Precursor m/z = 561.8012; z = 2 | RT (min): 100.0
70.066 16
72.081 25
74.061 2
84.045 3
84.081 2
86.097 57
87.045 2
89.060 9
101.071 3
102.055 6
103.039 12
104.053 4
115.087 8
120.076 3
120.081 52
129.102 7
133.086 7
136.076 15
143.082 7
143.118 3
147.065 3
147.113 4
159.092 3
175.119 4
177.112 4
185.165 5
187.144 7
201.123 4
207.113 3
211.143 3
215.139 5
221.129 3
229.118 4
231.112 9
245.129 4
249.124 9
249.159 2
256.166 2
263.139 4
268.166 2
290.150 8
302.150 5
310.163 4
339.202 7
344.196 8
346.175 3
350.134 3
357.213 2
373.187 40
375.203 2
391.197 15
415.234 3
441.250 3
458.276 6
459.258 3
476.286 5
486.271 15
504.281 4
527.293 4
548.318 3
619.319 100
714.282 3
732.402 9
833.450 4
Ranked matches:
- AAFTIPE(+14.02)FGR, probability 85%
Mods: methylation on E7; Matched intensity: 67%; Observed mass: 1121.588 Da; Residues the ladder does not order: P6-G9
Annotation: 70.066 imm P | 74.061 imm T | 86.097 imm L/I | 115.087 a(2) | 120.081 imm F | 143.082 b(2) | 175.119 y(1) | 187.144 TI-28 internal | 211.143 IP internal | 215.139 TI internal | 221.129 FT-28 internal | 231.112 FT-18 internal | 249.124 FT internal | 290.150 b(3) | 310.163 y(5)(2+) | 373.187 b(4)-18 | 391.197 b(4) | 459.258 FTIP internal | 476.286 a(5) | 486.271 b(5)-18 | 504.281 b(5) | 619.319 y(5) | 732.402 y(6) | 833.450 y(7)

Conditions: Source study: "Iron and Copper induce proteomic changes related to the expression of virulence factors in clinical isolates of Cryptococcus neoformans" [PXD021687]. The sample was taken from Cryptococcus neoformans VNI. The sample: strain: clinical isolate 2807 (VNI); material: cytoplasmic protein extract of yeast cells; medium: minimal medium. The protease here was trypsin. Spectra were acquired on Q Exactive HF.